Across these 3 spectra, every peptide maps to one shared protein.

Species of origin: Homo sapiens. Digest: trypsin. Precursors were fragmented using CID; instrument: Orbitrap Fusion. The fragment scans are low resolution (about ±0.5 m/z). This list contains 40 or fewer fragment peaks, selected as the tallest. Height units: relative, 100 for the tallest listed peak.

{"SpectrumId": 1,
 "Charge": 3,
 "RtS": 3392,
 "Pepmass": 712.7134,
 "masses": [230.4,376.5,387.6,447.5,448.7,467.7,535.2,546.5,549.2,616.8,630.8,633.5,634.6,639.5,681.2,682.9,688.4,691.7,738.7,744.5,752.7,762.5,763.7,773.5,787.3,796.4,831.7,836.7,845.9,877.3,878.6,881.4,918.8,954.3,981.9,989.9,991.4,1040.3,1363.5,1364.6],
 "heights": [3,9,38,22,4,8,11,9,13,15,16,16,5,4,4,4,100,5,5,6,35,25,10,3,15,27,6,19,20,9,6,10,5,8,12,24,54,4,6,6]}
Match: [+229.1629]-AK[+229.1629]DC[+57.0215]YYDESVAK[+229.1629], probability 0.99
Fragment ions: 376.5 y1, 387.6 b3 2+, 447.5 y2, 448.7 y2 isotope, 467.7 b4 2+, 546.5 y3, 549.2 b5 2+, 630.8 b6 2+, 633.5 y4, 634.6 y4 isotope, 744.5 y5-H2O, 752.7 b8 2+, 762.5 y5, 773.5 b3, 787.3 b9-H2O 2+ or b9-NH3 2+, 796.4 b9 2+, 836.7 b10-H2O 2+, 845.9 b10 2+, 918.8 y11 2+

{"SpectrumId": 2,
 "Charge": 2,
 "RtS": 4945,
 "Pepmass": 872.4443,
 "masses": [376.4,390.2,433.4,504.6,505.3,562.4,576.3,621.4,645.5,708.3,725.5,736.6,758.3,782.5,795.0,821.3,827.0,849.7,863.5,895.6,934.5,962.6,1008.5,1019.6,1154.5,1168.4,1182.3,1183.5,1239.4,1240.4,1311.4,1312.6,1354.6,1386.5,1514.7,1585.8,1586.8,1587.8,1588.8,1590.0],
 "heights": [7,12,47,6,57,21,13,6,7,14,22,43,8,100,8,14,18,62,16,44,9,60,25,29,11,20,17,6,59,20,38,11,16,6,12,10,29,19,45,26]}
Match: [+229.1629]-C[+57.0215]DAC[+57.0215]LLGYEGK[+229.1629], probability 0.99
Fragment ions: 376.4 y1, 390.2 b1, 433.4 y2, 505.3 b2, 562.4 y3, 576.3 b3, 708.3 a4 or y4-NH3, 725.5 y4, 736.6 b4, 782.5 y5, 849.7 b5, 863.5 p-H2O 2+, 895.6 y6, 934.5 a6, 962.6 b6, 1008.5 y7, 1019.6 b7, 1168.4 y8, 1239.4 y9, 1240.4 y9 isotope, 1311.4 b9, 1312.6 b9 isotope, 1354.6 y10

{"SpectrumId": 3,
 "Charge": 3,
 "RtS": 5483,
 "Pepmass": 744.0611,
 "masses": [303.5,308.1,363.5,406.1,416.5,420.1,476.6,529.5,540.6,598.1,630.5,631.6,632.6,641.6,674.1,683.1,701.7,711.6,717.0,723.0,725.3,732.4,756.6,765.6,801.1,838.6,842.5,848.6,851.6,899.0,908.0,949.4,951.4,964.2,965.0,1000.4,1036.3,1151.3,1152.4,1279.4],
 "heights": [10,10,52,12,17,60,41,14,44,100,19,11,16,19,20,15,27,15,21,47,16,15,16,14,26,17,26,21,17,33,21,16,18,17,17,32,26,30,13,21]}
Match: [+229.1629]-ETHQLLQDSTM[+15.9949]ATLLAGR, probability 0.99
Fragment ions: 303.5 y3, 363.5 b4 2+, 416.5 y4, 420.1 b5 2+, 476.6 b6 2+, 529.5 y5, 540.6 b7 2+, 598.1 b8 2+, 630.5 y6, 631.6 y6 isotope, 632.6 b9-H2O 2+, 641.6 b9 2+, 683.1 b10-H2O 2+, 701.7 y7, 725.3 b4, 756.6 b11-H2O 2+, 765.6 b11 2+, 801.1 b12 2+, 838.6 b5, 842.5 b13-H2O 2+, 848.6 y8, 851.6 b13 2+, 899.0 b14-H2O 2+, 908.0 b14 2+, 965.0 b15 2+, 1000.4 b16 2+

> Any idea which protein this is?
Laminin subunit alpha-1 (LAMA1, P25391).